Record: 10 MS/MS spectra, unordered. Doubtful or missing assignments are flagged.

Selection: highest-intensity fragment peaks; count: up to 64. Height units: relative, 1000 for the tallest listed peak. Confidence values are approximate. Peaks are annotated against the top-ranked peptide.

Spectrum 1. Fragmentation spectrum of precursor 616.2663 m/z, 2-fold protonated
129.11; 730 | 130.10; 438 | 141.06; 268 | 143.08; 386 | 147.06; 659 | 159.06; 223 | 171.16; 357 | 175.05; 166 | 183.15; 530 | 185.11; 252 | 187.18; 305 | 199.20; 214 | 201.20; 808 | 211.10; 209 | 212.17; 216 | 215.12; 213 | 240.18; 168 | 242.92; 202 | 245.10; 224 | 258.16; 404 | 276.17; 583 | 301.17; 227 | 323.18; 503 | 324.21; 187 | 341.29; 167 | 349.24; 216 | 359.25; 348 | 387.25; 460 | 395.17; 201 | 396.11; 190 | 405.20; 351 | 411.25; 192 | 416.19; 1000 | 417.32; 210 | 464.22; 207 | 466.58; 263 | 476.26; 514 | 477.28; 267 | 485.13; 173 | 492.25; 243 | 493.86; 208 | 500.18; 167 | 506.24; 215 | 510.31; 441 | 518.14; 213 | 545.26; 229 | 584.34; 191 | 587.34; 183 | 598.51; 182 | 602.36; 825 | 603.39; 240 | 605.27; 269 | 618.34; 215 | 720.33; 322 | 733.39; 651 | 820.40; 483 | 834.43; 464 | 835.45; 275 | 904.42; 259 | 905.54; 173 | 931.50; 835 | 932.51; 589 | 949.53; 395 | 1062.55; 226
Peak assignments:
147.06,y1 +K
276.17,y2 +E
416.19,y6^2
185.11,b2 +SP
129.11,y1-18
492.25,y4-98
733.39,y6-98
820.40,y7-98
949.53,y8-98
405.20,b7^2 or y3-18
Assignment: SPESLKS[Phospho]M[Oxidation]EK
Posterior probability: 0.55
Next best: SPES[Phospho]LKSM[Oxidation]EK, probability 0.40

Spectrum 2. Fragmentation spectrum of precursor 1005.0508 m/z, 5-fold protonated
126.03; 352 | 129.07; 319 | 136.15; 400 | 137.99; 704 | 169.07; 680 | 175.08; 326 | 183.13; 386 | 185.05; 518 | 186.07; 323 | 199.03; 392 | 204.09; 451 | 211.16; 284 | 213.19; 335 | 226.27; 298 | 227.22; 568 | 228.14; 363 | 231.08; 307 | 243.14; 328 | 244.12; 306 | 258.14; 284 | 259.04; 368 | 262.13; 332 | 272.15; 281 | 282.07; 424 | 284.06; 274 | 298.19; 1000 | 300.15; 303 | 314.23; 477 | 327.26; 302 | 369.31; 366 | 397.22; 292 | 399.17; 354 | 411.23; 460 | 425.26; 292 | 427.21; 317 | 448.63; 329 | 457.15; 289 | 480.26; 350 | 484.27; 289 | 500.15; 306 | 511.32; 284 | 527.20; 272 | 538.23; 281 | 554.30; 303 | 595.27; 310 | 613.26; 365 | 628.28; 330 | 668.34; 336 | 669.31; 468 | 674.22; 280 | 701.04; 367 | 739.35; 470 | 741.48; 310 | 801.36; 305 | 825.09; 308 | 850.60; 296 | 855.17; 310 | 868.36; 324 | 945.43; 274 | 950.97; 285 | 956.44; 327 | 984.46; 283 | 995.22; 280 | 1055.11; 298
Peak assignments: none made
Assignment: none found

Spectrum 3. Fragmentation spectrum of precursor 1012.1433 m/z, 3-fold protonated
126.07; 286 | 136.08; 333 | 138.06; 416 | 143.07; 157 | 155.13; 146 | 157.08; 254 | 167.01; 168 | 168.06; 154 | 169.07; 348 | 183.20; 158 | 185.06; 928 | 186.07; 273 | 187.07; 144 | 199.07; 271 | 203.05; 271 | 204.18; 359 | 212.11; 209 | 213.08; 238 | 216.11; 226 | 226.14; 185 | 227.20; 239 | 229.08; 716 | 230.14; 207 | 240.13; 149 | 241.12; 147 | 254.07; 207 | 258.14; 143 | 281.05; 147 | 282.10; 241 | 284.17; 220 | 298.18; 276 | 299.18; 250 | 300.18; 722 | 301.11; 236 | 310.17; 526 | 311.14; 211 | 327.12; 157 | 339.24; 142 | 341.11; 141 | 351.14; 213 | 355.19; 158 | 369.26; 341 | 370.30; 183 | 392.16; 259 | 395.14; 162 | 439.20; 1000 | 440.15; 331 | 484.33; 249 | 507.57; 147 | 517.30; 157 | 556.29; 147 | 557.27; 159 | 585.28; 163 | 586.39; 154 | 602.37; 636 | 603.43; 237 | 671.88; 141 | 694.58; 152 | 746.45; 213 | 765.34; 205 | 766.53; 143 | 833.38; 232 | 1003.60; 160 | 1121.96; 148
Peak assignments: none made
Assignment: unknown

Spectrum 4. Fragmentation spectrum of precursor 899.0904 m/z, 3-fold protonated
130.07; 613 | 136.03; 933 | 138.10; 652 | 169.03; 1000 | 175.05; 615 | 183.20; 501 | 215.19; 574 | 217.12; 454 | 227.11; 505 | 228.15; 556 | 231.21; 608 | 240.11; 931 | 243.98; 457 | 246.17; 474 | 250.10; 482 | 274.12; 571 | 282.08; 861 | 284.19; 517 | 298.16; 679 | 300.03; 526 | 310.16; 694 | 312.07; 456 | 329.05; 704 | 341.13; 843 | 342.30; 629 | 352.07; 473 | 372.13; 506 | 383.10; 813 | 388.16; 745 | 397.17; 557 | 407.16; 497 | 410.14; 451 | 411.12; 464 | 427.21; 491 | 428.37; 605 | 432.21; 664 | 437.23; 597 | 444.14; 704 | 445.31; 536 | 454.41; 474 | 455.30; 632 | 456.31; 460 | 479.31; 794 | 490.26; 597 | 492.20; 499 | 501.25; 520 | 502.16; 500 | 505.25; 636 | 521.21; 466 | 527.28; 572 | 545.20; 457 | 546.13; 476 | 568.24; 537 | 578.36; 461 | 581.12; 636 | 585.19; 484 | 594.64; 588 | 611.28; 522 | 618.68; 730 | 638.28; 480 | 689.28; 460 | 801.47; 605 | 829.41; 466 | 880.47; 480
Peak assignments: none made
Assignment: not identified

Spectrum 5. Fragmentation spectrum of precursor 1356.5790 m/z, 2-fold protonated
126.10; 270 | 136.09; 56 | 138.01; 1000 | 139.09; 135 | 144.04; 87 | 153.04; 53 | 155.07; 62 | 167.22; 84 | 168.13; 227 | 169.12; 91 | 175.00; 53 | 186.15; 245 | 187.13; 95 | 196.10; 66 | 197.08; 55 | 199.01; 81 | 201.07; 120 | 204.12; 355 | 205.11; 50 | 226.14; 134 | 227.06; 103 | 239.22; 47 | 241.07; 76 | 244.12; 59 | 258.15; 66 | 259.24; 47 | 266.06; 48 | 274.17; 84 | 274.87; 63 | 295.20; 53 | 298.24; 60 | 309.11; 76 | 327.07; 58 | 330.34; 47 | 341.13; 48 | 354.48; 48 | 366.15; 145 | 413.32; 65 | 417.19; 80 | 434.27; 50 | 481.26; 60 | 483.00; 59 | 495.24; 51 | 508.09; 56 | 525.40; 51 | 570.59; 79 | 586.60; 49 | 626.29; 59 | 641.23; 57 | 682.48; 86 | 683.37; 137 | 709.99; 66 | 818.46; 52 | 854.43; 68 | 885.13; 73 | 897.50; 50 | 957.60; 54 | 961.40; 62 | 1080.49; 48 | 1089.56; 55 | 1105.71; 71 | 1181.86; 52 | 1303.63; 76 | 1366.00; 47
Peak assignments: none made
Assignment: none found

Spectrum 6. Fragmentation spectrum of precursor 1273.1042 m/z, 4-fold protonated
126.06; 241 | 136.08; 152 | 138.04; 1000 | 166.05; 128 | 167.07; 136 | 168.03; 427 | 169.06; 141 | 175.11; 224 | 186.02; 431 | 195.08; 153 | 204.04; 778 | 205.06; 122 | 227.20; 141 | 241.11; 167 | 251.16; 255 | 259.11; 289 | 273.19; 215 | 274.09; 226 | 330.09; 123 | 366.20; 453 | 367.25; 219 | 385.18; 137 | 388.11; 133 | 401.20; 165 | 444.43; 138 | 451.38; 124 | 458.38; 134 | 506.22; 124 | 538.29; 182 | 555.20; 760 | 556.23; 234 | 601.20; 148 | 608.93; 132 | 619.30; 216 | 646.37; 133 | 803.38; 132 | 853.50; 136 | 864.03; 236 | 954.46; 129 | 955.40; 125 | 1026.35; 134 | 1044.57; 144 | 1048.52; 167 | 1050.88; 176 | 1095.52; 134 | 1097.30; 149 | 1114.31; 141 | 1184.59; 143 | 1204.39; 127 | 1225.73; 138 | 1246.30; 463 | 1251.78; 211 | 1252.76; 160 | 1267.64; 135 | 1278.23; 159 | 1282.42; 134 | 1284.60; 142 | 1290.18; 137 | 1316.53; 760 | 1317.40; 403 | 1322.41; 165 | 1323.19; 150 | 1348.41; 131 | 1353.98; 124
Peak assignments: none made
Assignment: unassigned

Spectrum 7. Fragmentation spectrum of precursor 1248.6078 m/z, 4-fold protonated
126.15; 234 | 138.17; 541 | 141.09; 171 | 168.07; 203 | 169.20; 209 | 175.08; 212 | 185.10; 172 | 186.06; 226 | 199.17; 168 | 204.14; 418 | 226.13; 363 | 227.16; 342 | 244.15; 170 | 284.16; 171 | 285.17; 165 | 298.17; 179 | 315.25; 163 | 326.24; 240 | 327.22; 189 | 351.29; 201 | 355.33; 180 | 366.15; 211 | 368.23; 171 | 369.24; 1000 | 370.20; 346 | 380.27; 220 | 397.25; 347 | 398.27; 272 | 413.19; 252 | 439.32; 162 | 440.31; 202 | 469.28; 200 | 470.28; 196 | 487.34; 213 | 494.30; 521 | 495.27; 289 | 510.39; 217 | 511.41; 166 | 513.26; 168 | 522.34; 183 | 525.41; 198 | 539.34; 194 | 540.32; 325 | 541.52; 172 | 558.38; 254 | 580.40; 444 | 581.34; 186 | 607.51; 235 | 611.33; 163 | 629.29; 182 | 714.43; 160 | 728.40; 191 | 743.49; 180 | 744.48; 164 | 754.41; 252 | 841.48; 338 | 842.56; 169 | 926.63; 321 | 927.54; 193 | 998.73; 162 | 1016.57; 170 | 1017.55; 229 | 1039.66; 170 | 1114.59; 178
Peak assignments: none made
Assignment: unknown

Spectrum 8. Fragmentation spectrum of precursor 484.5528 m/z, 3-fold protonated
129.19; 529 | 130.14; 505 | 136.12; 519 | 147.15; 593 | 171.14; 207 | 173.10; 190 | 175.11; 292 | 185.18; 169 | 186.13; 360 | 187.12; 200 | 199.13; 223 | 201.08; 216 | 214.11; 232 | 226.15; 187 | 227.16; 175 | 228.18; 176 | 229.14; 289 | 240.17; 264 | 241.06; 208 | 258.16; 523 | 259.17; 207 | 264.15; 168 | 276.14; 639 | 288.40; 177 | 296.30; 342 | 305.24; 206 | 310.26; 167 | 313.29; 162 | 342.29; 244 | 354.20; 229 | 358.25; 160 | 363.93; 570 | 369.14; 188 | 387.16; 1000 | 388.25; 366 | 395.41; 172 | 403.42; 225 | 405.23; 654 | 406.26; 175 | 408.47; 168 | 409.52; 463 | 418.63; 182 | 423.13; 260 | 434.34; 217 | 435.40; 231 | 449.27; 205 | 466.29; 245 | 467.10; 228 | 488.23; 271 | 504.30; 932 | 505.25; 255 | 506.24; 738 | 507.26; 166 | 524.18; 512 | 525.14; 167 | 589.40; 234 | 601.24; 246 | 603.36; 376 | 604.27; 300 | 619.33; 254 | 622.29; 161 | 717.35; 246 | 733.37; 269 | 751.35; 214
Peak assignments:
147.15,y1 +K
276.14,y2 +E
405.23,y3 +E
524.18,b9^2
129.19,y1-18
434.34,b4-98
240.17,a2 or y6^3
406.26,y3+i
Assignment: K[Acetyl]PS[Phospho]PDSNKAEEK
Posterior probability: 0.60
Next best: KPS[Phospho]PDSNK[Acetyl]AEEK, probability 0.30

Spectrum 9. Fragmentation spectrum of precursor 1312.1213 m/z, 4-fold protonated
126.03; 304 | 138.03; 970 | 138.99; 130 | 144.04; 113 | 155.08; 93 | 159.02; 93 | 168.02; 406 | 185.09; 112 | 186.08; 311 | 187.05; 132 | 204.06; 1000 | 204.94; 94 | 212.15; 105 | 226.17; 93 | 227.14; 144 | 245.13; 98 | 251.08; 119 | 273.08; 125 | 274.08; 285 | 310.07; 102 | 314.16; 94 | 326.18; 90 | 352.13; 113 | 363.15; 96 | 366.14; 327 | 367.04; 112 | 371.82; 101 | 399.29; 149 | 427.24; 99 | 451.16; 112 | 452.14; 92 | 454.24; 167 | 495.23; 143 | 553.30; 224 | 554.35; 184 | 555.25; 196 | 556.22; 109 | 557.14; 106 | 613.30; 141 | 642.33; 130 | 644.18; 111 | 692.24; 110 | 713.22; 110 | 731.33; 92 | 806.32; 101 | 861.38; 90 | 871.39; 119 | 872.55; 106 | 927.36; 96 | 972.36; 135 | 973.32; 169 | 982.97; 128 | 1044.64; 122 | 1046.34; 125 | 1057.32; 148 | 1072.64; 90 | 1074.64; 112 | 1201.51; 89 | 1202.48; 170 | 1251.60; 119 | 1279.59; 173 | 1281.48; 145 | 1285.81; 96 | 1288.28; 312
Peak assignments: none made
Assignment: no peptide assigned

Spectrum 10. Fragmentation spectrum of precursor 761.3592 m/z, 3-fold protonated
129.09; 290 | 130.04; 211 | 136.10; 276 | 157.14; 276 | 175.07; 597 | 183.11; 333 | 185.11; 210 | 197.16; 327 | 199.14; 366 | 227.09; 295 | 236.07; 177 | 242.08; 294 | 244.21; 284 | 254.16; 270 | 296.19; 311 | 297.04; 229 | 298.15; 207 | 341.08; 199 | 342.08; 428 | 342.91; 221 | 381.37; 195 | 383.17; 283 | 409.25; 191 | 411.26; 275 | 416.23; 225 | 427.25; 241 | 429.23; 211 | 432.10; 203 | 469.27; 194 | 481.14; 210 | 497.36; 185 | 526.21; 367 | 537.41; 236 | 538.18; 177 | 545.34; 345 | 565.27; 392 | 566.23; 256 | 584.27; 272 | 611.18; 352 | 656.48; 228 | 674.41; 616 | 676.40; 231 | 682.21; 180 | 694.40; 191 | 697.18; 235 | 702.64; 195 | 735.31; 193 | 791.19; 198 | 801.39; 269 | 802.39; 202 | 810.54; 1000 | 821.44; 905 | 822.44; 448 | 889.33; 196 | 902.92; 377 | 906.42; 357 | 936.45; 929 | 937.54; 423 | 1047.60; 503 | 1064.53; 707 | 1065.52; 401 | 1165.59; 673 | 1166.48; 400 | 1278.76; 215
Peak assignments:
175.07,y1 +R
416.23,y3 +LK
545.34,y4 +E
674.41,y5 +E
821.44,y6 +F
411.26,y6^2
936.45,y7 +D
1064.53,y8 +Q
1165.59,y9 +T
1278.76,y10 +L
427.25,y10^3
810.54,y13^2 +PED
296.19,b3 +[Dehydrated]-ELA
409.25,b4 +L
889.33,b8
157.14,y1-18
801.39,y13-18^2
565.27,b6-98
906.42,b9-98
197.16,a2
822.44,y6+i
1065.52,y8+i
1166.48,y9+i
Assignment: [Dehydrated]-ELALSS[Phospho]PEDLTQDFEELKR
Posterior probability: 0.75
Next best: [Dehydrated]-ELALS[Phospho]SPEDLTQDFEELKR, probability 0.25

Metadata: Organism(s): Mus musculus. Mass spectrometer used: Orbitrap Fusion Lumos. The fragment scans are low resolution (about ±0.5 m/z).